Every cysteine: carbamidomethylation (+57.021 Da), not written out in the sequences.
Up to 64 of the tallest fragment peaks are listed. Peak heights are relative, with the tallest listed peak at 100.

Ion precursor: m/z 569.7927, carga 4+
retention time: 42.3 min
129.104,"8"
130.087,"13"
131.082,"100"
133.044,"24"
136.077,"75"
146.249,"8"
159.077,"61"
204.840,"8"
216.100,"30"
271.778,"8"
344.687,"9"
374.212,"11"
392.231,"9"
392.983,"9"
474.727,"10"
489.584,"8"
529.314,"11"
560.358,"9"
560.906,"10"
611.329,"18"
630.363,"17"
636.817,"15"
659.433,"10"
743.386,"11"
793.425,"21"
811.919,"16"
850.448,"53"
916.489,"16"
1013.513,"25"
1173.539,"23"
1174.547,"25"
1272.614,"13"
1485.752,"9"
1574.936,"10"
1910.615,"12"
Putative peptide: SATNAPLHLVVCYGYTRPEK, 90%
Modified residues: only the fixed ones; Calculated monoisotopic mass: 2275.1419 Da; Share of listed intensity explained: 79%; Bonds covered: 9 of 19; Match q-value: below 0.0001; Source protein: Protein lap4 isoform X1 (LOC113496801, A0A7E5VUW9); Residues: 1374-1393; Taxon: Trichoplusia ni; Precursor neutral mass: 2275.142 Da
Peak assignments: y1-H2O at 129.104, y1-NH3 at 130.087, a2 at 131.082, imm. C(cam) at 133.044, imm. Y at 136.077, b2 at 159.077, TN internal at 216.100, y4 at 529.314, PLHLV internal at 560.358, y15 3+ at 611.329, y5 at 630.363, y10 2+ at 636.817, PLHLVV internal at 659.433, y6 at 793.425, y7 at 850.448, y15 2+ at 916.489, y8 at 1013.513, y9 at 1173.539, y9 13C at 1174.547, y10 at 1272.614

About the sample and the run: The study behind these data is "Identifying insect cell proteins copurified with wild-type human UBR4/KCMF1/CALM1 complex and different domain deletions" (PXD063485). Species of origin: Trichoplusia ni. Proteins were cut into peptides with trypsin. How were the spectra acquired? On Orbitrap Exploris 480, using HCD.